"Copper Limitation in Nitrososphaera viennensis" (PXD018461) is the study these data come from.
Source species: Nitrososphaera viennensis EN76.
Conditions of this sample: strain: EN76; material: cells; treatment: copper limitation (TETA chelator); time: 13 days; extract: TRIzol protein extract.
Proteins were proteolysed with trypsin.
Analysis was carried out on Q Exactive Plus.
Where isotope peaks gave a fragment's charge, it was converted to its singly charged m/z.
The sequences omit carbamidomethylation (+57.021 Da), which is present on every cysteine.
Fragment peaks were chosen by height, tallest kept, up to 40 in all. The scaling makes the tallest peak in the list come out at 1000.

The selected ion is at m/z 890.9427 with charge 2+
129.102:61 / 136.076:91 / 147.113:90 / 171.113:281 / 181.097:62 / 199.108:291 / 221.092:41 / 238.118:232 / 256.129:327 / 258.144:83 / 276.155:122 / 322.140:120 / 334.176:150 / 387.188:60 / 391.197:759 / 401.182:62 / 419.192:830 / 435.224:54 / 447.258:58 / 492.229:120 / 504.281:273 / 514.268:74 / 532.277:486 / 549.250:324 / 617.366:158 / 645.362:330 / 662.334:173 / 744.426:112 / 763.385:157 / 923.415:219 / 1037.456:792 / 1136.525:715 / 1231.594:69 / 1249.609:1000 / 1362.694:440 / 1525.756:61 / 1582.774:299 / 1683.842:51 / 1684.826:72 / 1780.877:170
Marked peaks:
147.113 y1 +K
276.155 y2 +E
492.229 y4 +SE
549.250 y5 +G
662.334 y6 +L
763.385 y7 +T
923.415 y8 +C
1037.456 y9 +N
1136.525 y10 +V
1249.609 y11 +L
1362.694 y12 +I
1525.756 y13 +Y
1582.774 y14 +G
199.108 b2 +PT
256.129 b3 +G
419.192 b4 +Y
532.277 b5 +I
645.362 b6 +L
744.426 b7 +V
129.102 y1-H2O
258.144 y2-H2O
387.188 y3-H2O
1231.594 y11-H2O
181.097 b2-H2O
238.118 b3-H2O
401.182 b4-H2O
514.268 b5-H2O
171.113 a2
391.197 a4
504.281 a5
617.366 a6
1780.877 p
221.092 internal GY
322.140 internal TGY
334.176 internal GYI
435.224 internal TGYI
447.258 internal GYIL
136.076 imm(Y)
Putative peptide: PTGYILVNCTLGSEEK [99%]
Molecular formula: C77H125N19O27S
Monoisotopic mass: 1779.8713 Da
Precursor mass error: -0.3 ppm
Share of listed intensity explained: 99%
Cleavages seen: 13 of 15
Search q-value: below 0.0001
Protein match: Putative transcriptional regulator, AsnC family (NVIE_029540, A0A060HW21)
Order not fixed by the main ion series: P1-T2, S13-E14